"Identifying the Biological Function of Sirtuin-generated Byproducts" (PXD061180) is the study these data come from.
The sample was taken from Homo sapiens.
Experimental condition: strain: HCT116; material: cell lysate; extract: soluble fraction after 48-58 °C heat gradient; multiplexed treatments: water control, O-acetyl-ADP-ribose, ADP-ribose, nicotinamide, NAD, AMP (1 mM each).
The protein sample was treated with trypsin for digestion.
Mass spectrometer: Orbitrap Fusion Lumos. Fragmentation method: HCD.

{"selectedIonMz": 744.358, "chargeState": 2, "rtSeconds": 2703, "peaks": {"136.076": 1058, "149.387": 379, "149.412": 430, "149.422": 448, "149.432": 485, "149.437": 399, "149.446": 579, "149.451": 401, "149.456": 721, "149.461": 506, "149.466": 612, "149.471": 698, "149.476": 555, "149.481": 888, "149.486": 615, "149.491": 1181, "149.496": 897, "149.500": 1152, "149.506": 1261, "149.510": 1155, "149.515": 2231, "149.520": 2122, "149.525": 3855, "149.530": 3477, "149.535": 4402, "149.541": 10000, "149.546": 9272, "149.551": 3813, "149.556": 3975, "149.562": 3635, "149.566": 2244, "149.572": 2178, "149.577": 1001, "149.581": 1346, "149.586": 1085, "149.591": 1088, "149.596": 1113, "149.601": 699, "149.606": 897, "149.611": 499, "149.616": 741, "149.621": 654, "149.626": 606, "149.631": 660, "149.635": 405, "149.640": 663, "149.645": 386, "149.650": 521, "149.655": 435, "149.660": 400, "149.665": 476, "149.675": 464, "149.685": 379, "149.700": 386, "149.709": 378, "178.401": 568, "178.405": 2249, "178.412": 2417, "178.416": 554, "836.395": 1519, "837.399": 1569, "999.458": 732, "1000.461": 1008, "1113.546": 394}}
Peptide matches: not identified